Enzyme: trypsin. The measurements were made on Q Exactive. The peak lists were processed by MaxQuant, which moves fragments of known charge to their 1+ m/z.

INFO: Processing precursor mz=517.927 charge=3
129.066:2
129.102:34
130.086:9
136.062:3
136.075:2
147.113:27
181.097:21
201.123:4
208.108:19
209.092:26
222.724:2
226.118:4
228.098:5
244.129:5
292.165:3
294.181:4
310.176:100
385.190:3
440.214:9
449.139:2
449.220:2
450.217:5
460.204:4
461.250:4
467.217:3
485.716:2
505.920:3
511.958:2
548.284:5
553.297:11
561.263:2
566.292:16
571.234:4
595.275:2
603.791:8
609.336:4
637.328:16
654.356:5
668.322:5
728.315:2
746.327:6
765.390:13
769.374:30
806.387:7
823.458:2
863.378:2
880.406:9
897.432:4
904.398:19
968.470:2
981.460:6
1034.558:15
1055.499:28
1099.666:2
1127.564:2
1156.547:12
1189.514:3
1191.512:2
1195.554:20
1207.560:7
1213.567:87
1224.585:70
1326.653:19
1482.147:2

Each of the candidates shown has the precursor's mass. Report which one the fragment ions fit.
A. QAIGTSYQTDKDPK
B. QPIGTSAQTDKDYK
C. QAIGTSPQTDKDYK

Choice B (QPIGTSAQTDKDYK).

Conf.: 0.99
Peak annotations: y2 (310.176), y11 (1213.567), b12-H2O (1224.585), y1-H2O (129.102), y6 (769.374), y9 (1055.499), y1 (147.113), b2-NH3 (209.092), y11-H2O (1195.554), y12 (1326.653), b2-H2O (208.108), b6-H2O (566.292), b7-H2O (637.328), b8-H2O (765.390), y10 (1156.547), y4 (553.297), y7-NH3 (880.406), y1-NH3 (130.086), y7-H2O^2+ (440.214), b10-H2O (981.460), y5 (668.322), DK internal (244.129), TDKD internal (460.204), y7 (897.432), b2 (226.118), y2-H2O (292.165), y6^2+ (385.190), immonium Y (136.075), y8 (968.470), b11 (1127.564), y7^2+ (449.220)